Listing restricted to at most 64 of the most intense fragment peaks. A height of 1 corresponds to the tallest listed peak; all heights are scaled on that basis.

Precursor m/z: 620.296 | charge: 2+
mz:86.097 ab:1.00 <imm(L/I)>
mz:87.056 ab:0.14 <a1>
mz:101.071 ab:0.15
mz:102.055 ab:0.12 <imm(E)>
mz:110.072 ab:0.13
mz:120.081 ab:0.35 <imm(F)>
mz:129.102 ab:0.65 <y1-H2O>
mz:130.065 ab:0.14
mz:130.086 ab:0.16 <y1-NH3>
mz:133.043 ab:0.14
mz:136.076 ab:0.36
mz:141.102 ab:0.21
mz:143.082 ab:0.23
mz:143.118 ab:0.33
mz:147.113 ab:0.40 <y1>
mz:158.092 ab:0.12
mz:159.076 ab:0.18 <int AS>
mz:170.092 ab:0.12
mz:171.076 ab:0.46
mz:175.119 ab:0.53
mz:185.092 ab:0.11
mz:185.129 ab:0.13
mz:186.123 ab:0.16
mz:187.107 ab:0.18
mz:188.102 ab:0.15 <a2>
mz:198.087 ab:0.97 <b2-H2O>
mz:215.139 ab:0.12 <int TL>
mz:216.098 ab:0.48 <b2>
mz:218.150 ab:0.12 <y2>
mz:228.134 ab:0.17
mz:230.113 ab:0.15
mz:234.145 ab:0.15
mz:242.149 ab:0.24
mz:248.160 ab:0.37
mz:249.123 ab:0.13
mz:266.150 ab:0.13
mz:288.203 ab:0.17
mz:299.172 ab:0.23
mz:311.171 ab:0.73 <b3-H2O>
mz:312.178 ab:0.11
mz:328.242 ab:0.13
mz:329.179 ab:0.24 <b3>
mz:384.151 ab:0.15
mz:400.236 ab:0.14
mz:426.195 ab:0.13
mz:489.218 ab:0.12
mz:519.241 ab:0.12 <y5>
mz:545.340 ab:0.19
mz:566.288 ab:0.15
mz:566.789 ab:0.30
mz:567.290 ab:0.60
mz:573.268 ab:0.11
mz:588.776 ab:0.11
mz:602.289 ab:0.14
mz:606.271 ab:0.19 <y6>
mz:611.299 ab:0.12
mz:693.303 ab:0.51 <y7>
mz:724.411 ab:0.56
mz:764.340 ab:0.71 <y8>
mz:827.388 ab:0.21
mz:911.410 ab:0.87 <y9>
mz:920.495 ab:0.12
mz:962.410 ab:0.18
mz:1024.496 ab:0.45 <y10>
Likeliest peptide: (+57.02)-GTLFASSGDEAK (likely, 70%)

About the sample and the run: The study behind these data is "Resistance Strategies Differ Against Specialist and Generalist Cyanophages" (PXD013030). The digestion used trypsin. Measured on Q Exactive (HCD).